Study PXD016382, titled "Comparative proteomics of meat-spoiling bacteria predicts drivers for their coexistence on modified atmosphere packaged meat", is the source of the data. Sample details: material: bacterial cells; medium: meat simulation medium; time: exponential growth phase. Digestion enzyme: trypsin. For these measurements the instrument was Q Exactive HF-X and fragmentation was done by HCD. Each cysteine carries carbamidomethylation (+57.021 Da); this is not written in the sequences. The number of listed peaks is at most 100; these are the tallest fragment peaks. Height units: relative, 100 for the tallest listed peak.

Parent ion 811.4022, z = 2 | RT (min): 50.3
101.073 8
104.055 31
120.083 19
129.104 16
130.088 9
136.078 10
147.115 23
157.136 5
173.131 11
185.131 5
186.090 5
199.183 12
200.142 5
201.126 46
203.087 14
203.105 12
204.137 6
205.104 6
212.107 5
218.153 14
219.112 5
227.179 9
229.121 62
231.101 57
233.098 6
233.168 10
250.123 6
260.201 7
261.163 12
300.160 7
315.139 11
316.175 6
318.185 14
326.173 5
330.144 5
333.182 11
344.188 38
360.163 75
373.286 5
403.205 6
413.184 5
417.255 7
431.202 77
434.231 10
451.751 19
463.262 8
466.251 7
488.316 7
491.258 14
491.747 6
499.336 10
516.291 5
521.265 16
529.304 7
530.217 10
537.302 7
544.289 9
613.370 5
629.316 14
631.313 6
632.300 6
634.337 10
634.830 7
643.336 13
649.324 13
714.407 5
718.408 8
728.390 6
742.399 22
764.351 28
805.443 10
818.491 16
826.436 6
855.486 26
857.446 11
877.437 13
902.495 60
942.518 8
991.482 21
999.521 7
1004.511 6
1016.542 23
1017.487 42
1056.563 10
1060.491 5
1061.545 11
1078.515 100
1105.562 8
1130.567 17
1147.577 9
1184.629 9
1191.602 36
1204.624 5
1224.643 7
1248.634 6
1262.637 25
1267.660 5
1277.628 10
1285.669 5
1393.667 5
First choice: DLMAISNLDQSTGEK
Certainty: firm, 99%
Other possibilities: none in contention
PTMs: none | Calculated mass: 1620.7665 Da | Precursor error: +14.4 ppm | Matched intensity: 45% | Cleavages seen: 12 of 14 | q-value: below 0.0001 | Measured neutral mass: 1620.790 Da | Residues the ladder does not order: D1-L2, G13-E14
Annotated peaks: y1 (147.115), y3 (333.182), y4 (434.231), y5 (521.265), y6 (649.324), y7 (764.351), y8 (877.437), y9 (991.482), y10 (1078.515), y11 (1191.602), y12 (1262.637), b2 (229.121), b3 (360.163), b4 (431.202), b5 (544.289), y1-H2O (129.104), y1-NH3 (130.088), y6-NH3 (632.300), a2 (201.126), a4 (403.205), a5 (516.291), int AI-CO (157.136), int AI (185.131), int MA (203.087), int LMA (316.175), immonium Q (101.073), immonium M (104.055)
Likely interfering peptide: GLFVVTGTANNTEIGK/2 at m/z 810.94, with y2 (204.137), b3 (318.185), b4 (417.255), y10 (1004.511), y11 (1105.562)